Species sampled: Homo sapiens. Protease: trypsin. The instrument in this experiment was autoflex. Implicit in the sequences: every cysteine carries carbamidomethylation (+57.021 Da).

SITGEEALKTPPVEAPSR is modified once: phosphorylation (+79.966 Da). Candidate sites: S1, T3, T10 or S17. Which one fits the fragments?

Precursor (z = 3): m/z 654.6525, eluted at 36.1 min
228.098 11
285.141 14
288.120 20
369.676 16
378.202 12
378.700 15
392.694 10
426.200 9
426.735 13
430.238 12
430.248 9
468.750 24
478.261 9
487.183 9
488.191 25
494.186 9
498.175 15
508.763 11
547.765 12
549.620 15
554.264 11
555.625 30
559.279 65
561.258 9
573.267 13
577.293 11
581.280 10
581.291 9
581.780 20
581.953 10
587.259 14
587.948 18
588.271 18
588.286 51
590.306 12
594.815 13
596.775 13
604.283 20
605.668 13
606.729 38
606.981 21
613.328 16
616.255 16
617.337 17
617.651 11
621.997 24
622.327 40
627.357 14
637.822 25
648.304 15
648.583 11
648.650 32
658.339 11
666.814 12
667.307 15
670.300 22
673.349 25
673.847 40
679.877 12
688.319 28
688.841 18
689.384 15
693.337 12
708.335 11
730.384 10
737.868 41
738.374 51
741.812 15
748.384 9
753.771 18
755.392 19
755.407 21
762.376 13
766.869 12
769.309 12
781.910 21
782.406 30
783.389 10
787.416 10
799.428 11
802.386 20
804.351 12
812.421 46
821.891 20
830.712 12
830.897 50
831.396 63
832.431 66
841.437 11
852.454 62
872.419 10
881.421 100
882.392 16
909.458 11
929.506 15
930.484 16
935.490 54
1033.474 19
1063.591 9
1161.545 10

Looking at b7 at 688.319, y13²⁺ at 737.868 and y15²⁺ at 830.897, the match is with T10, not with T3. Looking at y5 at 559.279, y7 at 755.407 and y8 at 852.454, the match is with T10, not with S17. Ion(s) y13²⁺ at 737.868, y15²⁺ at 830.897 and y16²⁺ at 881.421: match for T10, no match for S1. T10 is the site: SITGEEALKT[+79.9663]PPVEAPSR.

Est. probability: 0.99
Matched peaks: 430.238 [y4] | 559.279 [y5 +E] | 658.339 [y6 +V] | 755.407 [y7 +P] | 378.202 [y7²⁺] | 852.454 [y8 +P] | 426.735 [y8²⁺] | 1033.474 [y9 +T[+79.9663]] | 1161.545 [y10 +K] | 581.291 [y10²⁺] | 637.822 [y11²⁺ +L] | 673.349 [y12²⁺ +A] | 737.868 [y13²⁺ +E] | 830.897 [y15²⁺ +GE] | 881.421 [y16²⁺ +T] | 587.948 [y16³⁺] | 688.319 [b7] | 929.506 [b9 +LK] | 604.283 [b11²⁺ +T[+79.9663]P] | 766.869 [b14²⁺ +PVE] | 802.386 [b15²⁺ +A] | 738.374 [y7-NH3] | 935.490 [y9-H3PO4] | 1063.591 [y10-H3PO4] | 781.910 [y15-H3PO4²⁺] | 821.891 [y15-H2O²⁺] | 832.431 [y16-H3PO4²⁺] | 872.419 [y16-H2O²⁺] | 670.300 [b7-H2O] | 783.389 [b8-H2O] | 693.337 [b13-H2O²⁺] | 621.997 [precursor-H3PO4³⁺] | 648.650 [precursor-H2O³⁺] | 288.120 [int(TGE)] | 622.327 [precursor-H3PO4³⁺ iso1] | 673.847 [y12²⁺ iso1] | 782.406 [y15-H3PO4²⁺ iso1] | 831.396 [y15²⁺ iso1]